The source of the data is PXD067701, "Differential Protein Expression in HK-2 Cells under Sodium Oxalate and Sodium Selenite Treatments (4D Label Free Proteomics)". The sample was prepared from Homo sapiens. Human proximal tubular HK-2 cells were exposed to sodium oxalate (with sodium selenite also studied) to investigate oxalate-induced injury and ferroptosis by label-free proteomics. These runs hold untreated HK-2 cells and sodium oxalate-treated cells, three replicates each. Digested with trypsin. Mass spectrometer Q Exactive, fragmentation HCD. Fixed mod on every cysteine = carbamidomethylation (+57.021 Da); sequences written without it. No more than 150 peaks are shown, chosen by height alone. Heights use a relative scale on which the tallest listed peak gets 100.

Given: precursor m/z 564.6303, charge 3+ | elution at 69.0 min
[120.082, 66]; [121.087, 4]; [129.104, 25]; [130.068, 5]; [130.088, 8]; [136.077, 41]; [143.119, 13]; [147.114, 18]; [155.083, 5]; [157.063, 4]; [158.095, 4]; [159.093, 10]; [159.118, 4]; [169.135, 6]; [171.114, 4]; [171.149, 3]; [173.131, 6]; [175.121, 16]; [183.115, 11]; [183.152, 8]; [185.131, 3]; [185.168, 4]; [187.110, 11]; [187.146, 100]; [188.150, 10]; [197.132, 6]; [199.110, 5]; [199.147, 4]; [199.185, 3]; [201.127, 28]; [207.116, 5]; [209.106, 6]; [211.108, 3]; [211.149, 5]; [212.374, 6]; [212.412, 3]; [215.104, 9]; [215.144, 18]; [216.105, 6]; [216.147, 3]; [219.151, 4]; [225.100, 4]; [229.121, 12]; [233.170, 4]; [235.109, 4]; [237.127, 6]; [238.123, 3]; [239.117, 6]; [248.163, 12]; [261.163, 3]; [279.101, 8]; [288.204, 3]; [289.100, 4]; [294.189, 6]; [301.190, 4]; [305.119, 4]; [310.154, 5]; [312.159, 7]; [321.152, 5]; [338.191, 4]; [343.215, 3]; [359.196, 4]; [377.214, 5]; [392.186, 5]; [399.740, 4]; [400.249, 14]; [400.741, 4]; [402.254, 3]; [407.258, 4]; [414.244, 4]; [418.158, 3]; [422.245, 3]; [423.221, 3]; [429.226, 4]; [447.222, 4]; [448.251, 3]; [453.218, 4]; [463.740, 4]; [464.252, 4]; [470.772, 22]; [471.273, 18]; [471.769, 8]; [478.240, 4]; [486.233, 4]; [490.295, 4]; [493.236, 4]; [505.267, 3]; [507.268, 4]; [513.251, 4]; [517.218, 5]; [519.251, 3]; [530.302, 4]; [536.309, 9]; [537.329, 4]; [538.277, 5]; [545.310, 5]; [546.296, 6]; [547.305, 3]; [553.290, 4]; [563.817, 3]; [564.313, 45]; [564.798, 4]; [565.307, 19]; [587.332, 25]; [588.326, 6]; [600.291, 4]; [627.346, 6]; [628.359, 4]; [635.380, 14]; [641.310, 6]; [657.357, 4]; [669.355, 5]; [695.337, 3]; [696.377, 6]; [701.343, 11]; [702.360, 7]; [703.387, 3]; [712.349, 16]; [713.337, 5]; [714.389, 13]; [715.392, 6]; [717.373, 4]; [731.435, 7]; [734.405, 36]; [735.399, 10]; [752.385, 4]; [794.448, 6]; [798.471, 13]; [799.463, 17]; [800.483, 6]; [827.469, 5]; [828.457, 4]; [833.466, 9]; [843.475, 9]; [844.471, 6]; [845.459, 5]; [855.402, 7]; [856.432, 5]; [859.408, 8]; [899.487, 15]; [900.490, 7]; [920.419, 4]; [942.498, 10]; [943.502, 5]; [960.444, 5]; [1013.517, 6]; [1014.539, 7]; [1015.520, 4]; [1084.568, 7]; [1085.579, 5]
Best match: DPATQQAFVFGQNLR, very likely
Mods: none
Molecular formula: C75H114N22O23
Error: +15.6 ppm
Matched intensity: 15%
Bonds covered: 7 of 14
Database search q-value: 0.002
Protein's organism: Homo sapiens
Observed mass: 1690.869 Da
Stretches of unproven order: D1-F8
Annotated peaks:
immonium F: 120.082
immonium F M+1: 121.087
y1-NH3: 158.095
y1: 175.121
y2: 288.204
y6-NH3^2: 359.196
y3: 402.254
y4: 530.302
y5: 587.332
y12-NH3^2: 696.377
y6-NH3: 717.373
y6: 734.405
y7: 833.466
b8: 859.408